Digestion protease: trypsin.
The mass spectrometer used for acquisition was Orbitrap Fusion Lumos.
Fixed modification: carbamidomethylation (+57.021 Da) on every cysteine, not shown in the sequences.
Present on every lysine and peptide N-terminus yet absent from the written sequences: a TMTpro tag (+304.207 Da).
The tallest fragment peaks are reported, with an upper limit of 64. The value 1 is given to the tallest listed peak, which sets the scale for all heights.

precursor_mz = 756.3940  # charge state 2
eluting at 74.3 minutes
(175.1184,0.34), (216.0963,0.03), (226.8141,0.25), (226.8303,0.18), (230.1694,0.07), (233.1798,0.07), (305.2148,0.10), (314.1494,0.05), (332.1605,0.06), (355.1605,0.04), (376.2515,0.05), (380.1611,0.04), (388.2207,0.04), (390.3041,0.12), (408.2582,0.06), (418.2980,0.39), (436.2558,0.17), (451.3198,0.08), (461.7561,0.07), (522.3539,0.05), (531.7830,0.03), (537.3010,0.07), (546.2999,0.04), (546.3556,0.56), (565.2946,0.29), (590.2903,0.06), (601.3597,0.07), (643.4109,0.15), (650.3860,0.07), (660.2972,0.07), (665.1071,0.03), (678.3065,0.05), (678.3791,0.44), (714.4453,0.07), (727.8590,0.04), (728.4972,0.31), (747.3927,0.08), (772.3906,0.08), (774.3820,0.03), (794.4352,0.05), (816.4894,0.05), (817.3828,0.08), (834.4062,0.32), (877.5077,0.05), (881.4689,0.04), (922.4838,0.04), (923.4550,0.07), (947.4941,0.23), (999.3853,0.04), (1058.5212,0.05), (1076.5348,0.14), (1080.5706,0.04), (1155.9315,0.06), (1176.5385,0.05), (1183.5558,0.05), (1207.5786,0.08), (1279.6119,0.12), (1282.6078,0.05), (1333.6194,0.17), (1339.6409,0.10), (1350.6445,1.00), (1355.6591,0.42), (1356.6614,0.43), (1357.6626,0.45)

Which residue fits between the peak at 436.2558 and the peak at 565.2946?
The peaks are 129.0388 apart, matching glutamate (E) with residue mass 129.0426.

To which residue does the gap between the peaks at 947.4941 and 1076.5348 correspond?
Subtraction gives 129.0407, which matches the residue mass of glutamate (E) (129.0426).

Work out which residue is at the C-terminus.
That is arginine (R).

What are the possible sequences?
MELPFSAAADR
P(correct): 99%

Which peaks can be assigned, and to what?
175.1184: y1
305.2148: intact tag
314.1494: PFS-H2O internal
332.1605: PFS internal
408.2582: a1
436.2558: b1
537.3010: a2
565.2946: b2
590.2903: y6
650.3860: a3
678.3791: b3
747.3927: p-H2O^2
817.3828: y8-NH3
834.4062: y8
947.4941: y9
1058.5212: y10-H2O
1076.5348: y10
1080.5706: b7